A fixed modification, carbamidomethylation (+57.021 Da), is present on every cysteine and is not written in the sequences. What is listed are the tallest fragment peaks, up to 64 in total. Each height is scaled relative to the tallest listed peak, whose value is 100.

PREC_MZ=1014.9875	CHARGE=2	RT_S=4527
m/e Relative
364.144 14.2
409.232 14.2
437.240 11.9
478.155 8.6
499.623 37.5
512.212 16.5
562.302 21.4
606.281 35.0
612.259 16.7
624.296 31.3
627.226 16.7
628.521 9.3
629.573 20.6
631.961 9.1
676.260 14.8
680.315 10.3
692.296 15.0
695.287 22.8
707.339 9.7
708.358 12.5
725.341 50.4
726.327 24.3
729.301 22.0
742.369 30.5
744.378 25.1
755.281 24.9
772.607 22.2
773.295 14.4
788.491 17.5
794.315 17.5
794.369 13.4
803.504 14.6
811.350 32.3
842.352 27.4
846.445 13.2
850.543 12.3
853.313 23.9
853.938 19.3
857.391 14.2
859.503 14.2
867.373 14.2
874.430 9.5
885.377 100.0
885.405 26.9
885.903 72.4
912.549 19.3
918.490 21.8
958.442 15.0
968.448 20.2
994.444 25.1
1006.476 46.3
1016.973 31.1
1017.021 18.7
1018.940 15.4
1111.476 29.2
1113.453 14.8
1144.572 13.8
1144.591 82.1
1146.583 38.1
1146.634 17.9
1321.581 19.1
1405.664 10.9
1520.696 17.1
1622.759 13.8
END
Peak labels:
y(6): 708.36
y(8): 918.49
y(10): 1144.59
y(12): 1405.66
y(13): 1520.70
y(16) 2+: 958.44
b(5): 624.30
b(6): 725.34
b(7): 885.38
b(9): 1111.48
b(11): 1321.58
b(5)-H2O: 606.28
b(6)-H2O: 707.34
b(7)-H2O: 867.37
precursor-NH3 2+: 1006.48
int TDTC: 478.16
Candidate: IFFTDTCPEPLFSELGR (confidence 85%)
Modifications: only the fixed ones | Elemental formula: C93H137N21O28S | Calculated monoisotopic mass: 2027.9663 Da | Error: -2.9 ppm | Matched intensity: 34% | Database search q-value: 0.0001 | Precursor neutral mass: 2027.960 Da

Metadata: The sample: organism: Macaca fascicularis; material: sperm. The proteins had been digested by trypsin. The instrument in this experiment was timsTOF Pro.